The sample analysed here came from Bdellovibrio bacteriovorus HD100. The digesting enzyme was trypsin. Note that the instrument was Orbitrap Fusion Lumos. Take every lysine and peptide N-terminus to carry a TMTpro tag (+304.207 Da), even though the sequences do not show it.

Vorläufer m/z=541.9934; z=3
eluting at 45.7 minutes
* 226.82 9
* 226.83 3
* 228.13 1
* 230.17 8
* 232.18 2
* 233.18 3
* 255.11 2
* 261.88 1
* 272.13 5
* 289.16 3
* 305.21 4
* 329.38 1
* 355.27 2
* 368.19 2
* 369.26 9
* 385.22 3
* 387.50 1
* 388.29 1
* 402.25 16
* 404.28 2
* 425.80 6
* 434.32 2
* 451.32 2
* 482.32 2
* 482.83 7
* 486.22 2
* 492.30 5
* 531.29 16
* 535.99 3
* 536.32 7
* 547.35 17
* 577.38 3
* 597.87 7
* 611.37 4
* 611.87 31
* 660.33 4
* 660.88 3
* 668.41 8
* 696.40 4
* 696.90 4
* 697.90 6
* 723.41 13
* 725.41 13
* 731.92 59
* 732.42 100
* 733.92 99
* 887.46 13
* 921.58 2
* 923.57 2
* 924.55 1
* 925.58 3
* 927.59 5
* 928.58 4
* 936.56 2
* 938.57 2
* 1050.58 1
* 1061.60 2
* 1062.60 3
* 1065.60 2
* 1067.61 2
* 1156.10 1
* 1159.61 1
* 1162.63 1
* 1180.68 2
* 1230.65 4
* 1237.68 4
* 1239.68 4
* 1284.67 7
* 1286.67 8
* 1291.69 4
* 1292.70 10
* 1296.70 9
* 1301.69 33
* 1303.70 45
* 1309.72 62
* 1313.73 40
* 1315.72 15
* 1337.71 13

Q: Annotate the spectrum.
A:
272.13,y2-17
289.16,y2
305.21,intact tag
369.26,b1(2+)
385.22,y3-17
402.25,y3
425.80,b2(2+)
482.83,b3(2+)
531.29,y4
535.99,parent-18(3+)
536.32,parent-17(3+)
547.35,b4(2+)
611.87,b5(2+)
660.33,y5
668.41,b6(2+)
887.46,y7

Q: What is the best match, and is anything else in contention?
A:
* KLNEELNR: very strong, 99%